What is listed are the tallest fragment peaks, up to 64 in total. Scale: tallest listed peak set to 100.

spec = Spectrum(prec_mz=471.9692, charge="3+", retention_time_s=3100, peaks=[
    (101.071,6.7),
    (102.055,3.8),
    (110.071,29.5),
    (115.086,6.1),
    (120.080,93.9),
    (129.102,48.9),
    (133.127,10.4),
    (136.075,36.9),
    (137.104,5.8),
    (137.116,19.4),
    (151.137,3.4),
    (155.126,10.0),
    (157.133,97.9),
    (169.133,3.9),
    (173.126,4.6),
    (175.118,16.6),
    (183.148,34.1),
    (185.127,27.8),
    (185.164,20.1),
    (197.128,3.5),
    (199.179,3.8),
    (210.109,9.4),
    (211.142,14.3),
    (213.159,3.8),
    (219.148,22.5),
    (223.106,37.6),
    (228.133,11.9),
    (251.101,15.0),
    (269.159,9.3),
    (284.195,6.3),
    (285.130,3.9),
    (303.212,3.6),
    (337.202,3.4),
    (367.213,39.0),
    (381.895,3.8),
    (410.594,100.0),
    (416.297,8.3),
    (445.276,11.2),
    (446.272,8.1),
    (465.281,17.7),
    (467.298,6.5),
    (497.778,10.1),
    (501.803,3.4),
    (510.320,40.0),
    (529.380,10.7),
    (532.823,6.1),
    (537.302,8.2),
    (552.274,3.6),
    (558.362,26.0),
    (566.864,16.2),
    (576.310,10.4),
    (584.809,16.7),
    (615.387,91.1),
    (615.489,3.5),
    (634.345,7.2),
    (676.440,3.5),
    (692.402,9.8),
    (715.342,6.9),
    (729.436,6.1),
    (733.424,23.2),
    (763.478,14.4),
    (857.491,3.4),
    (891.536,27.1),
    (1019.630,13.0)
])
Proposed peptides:
* AIPIKQSFLLKR, probability 0.99
Calculated mass: 1412.8868 Da | Explained intensity: 54% | Protein's organism: Homo sapiens | Measured neutral mass: 1412.886 Da | Residues the ladder does not order: A1-I2, S7-F8
Ion assignments: [(175.118, "y1"), (303.212, "y2"), (416.297, "y3"), (529.380, "y4"), (763.478, "y6"), (891.536, "y7"), (446.272, "y7^2"), (1019.630, "y8"), (510.320, "y8^2"), (566.864, "y9^2"), (615.387, "y10^2"), (410.594, "y10^3"), (185.127, "b2"), (501.803, "y8-NH3^2"), (157.133, "a2"), (183.148, "int(IP-CO)"), (211.142, "int(IP)"), (467.298, "int(PIKQ)"), (101.071, "immonium Q"), (120.080, "immonium F")]

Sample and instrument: The sample was taken from Homo sapiens. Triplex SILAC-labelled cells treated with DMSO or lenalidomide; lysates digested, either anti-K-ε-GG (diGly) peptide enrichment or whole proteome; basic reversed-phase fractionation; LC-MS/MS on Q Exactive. Sample details: extract: whole proteome; method: triplex SILAC (light/medium/heavy), basic reversed-phase fractionation, Q Exactive; silac mix: light lenalidomide 1 uM, medium lenalidomide 10 uM, heavy DMSO; fraction: 24. Proteins were digested with trypsin. Ions fragmented via HCD.